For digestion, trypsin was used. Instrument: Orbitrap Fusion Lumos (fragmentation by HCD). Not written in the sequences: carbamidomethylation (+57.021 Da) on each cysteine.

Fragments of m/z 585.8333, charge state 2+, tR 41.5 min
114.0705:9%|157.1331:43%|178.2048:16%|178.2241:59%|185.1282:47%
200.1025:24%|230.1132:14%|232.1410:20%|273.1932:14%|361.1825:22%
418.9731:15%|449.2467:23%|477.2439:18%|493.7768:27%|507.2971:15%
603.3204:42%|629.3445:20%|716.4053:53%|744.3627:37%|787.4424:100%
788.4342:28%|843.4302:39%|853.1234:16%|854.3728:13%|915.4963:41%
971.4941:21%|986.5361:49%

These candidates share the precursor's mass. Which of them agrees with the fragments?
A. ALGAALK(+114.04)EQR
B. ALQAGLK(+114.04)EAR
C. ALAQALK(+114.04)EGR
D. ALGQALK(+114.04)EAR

The answer is C. Per candidate, the matched b and y ions number 4 for A, 4 for B, 9 for C and 3 for D.

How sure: 0.99
Ions assigned:
787.4424	y6
716.4053	y5
986.5361	y8
185.1282	b2
157.1331	a2
603.3204	y4
915.4963	y7
493.7768	y8^2+
200.1025	int. AQ
449.2467	y7-H2O^2+
361.1825	y3
232.1410	y2